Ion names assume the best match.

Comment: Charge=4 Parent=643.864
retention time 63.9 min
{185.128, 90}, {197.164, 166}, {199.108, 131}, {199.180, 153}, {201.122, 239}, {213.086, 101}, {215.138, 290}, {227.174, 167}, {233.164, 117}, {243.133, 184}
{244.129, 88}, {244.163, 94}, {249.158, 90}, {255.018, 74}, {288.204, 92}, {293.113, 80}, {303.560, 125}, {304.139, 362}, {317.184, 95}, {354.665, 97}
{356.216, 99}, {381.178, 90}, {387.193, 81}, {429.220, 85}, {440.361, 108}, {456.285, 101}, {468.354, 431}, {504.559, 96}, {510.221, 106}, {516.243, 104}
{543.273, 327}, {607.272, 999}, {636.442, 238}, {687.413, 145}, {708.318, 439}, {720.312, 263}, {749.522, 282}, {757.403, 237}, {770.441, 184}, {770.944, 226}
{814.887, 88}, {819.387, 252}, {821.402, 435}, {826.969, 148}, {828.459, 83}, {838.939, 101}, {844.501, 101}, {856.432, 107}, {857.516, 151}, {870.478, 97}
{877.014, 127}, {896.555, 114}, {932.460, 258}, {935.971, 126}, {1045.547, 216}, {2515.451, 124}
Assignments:
381.178 y3 +M(ox)SK
510.221 y4 +E
607.272 y5 +P
304.139 y5++
708.318 y6 +T
354.665 y6++
821.402 y7 +L
838.939 y15++
468.354 b4
636.442 b6 +PA
749.522 b7 +L
896.555 b8 +M(ox)
770.441 b14++
543.273 y5-CH4SO
757.403 y7-CH4SO
770.944 b14++ M+1
Candidates, best first:
1. KILIPALM(ox)VTAEKDLVLTPEM(ox)SK (confidence 0.90)
Backbone bonds with an ion: 10 of 22 | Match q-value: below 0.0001 | Species: Bos taurus | Neutral mass: 2571.427 Da | Stretches of unproven order: K1-I4, P5-A6, V9-D14, L15-V16, M21-K23

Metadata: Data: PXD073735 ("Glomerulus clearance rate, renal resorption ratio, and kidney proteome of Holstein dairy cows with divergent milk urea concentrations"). The sample was taken from Bos taurus. Experimental condition: strain: German Holstein; material: kidney cortex and medulla; medium: total mixed ration, 15% crude protein. The peptides result from digestion with trypsin. Run on Q Exactive HF.